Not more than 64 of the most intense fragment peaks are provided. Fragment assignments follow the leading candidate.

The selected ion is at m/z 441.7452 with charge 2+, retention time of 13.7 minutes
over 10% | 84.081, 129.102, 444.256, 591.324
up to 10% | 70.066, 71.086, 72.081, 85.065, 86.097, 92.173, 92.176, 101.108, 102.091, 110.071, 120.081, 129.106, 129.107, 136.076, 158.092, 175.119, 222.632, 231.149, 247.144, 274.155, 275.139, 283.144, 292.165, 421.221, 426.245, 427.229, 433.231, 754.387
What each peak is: 175.12 is y1 | 444.26 is y4 | 222.63 is y4^2 | 591.32 is y5 | 754.39 is y6 | 292.17 is b2 | 158.09 is y1-NH3 | 426.25 is y4-H2O | 427.23 is y4-NH3 | 274.16 is b2-H2O | 275.14 is b2-NH3 | 421.22 is b3-H2O | 101.11 is a1 | 433.23 is precursor-NH3^2 | 70.07 is imm. P | 84.08 is imm. K-NH3 | 120.08 is imm. F | 136.08 is imm. Y
Proposed peptide: KYFPTAR - almost certain
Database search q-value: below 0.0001; Protein: Pyruvate kinase (pykF, B6EM22); Taxon: Aliivibrio salmonicida; Precursor neutral mass: 881.476 Da

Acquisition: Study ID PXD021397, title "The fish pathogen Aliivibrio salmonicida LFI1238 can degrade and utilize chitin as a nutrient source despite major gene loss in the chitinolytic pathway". In terms of species, the sample is from Aliivibrio salmonicida LFI1238. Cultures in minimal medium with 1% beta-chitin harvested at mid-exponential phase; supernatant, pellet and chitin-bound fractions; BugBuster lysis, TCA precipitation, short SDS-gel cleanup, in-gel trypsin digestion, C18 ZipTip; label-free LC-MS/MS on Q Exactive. The digesting enzyme was trypsin. Instrument and fragmentation method: Q Exactive, HCD.